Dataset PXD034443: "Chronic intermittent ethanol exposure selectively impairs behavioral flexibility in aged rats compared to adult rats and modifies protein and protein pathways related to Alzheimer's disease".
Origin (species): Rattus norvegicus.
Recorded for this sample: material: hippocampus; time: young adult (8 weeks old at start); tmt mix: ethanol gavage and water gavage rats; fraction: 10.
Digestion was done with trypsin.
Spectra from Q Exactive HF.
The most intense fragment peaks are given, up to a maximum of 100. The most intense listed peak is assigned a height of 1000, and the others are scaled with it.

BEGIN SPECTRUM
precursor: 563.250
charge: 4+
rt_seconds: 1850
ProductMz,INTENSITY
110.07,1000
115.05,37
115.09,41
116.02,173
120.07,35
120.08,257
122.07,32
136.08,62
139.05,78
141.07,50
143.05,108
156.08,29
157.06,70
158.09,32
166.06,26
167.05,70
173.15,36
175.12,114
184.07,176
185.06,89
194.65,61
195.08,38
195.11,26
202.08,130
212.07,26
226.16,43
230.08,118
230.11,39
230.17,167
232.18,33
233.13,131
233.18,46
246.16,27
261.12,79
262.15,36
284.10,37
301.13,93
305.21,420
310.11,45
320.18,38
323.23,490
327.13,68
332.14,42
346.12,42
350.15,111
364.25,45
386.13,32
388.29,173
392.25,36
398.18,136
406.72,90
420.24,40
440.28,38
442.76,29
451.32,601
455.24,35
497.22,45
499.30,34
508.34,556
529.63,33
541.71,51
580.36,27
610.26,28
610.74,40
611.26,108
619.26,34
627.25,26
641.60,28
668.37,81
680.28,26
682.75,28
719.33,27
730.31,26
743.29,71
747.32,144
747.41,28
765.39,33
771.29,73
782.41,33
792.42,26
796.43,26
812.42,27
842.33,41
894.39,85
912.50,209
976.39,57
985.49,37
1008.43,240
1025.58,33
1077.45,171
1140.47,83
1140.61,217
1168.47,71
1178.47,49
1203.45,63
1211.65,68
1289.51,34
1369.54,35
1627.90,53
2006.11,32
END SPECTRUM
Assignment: NDPYHPDHFNC[Carbamidomethyl]ANC[Carbamidomethyl]GK[TMTpro]
Confidence: firm
Molecular formula: C89[13C]7H137N27[15N]2O30S2
Calculated mass: 2248.9703 Da
Cleavages seen: 9 of 15
Precursor neutral mass: 2248.971 Da
Order taken from the database: N1-D2, Y4-H5, P6-H8, F9-N10, C11-A12
Identified fragments:
m/z 110.07: imm. H
m/z 120.08: imm. F
m/z 136.08: imm. Y
m/z 202.08: a2
m/z 212.07: b2-18
m/z 226.16: y1^2
m/z 230.08: b2
m/z 305.21: cleaved tag
m/z 310.11: b3-17
m/z 327.13: b3
m/z 346.12: int(NC[Carbamidomethyl]A)
m/z 350.15: int(HPD)
m/z 398.18: int(PYH)
m/z 451.32: y1
m/z 497.22: int(PDHF)
m/z 508.34: y2
m/z 610.26: int(PYHPD)
m/z 610.74: b10-17^2
m/z 611.26: int(PDHFN)
m/z 619.26: b10^2
m/z 627.25: b5
m/z 668.37: y3
m/z 747.32: int(PYHPDH)
m/z 765.39: y4-17
m/z 771.29: int(PDHFNC[Carbamidomethyl])
m/z 782.41: y4
m/z 976.39: b8